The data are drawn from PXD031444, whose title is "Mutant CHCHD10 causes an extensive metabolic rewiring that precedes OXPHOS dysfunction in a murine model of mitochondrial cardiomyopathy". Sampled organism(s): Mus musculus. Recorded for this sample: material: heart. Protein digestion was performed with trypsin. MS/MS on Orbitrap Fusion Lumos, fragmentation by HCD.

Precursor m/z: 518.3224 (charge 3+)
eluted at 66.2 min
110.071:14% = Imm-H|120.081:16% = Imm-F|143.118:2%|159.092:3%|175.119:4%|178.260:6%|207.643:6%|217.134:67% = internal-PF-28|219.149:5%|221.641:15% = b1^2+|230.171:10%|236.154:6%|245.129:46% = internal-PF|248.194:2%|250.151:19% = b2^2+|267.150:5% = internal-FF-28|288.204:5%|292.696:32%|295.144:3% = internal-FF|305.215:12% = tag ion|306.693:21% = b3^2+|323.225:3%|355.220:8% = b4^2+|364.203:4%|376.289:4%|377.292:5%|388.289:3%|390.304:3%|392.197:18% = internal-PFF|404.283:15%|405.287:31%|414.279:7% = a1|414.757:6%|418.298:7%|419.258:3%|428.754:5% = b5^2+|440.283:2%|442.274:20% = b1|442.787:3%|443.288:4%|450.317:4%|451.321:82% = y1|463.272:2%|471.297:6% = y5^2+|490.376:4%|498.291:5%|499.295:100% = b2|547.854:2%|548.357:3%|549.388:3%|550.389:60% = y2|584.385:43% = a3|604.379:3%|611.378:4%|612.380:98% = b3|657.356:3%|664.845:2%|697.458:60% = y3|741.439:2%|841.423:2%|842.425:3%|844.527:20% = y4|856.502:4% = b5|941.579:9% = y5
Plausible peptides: {"[TMTpro]-HGIPFFVK[TMTpro]": "very high, 99%"}
Modified residues: a TMTpro tag on the N-terminus and a TMTpro tag on K8
Calculated monoisotopic mass: 1551.9423 Da
Error: +2.0 ppm
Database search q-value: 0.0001
Neutral mass: 1551.945 Da
Stretches of unproven order: none